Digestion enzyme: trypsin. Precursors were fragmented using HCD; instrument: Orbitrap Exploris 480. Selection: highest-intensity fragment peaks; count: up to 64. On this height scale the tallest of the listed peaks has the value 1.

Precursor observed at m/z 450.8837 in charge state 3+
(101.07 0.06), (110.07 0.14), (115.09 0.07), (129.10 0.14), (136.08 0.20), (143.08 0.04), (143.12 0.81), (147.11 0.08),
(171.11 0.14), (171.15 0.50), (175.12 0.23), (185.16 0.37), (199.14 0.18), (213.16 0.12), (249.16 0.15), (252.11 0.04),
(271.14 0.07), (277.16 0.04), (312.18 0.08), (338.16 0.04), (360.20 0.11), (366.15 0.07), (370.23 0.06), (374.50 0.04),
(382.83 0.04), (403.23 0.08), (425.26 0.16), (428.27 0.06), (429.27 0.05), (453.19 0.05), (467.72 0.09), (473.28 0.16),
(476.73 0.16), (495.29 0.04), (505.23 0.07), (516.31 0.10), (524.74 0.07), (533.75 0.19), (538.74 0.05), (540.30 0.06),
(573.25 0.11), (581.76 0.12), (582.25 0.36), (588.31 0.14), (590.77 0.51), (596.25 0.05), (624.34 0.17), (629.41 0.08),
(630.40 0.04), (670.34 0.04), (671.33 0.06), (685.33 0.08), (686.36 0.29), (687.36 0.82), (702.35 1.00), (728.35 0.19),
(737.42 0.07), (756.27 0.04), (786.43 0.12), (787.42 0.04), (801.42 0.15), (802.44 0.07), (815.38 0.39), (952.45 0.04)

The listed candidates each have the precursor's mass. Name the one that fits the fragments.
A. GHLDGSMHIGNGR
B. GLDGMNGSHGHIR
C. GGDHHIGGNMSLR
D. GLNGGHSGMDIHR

Candidate D.

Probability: 99%
Ion assignments: 143.12 (a2), 590.77 (y11²⁺), 815.38 (y7), 582.25 (y11-NH3²⁺), 175.12 (y1), 728.35 (y6), 533.75 (y10²⁺), 425.26 (y3), 476.73 (y8²⁺), 171.11 (b2), 110.07 (Imm-H), 581.76 (y11-H2O²⁺), 467.72 (y8-H2O²⁺), 312.18 (y2), 366.15 (int NGGH), 505.23 (y9²⁺), 524.74 (y10-H2O²⁺), 671.33 (y5), 252.11 (int GGH), 952.45 (y8)
Further peaks fit a co-eluting peptide: VVNDLANR, charge 2, m/z 450.75; its peaks: 199.14 (b2), 360.20 (y3), 473.28 (y4), 588.31 (y5), 702.35 (y6), 801.42 (y7)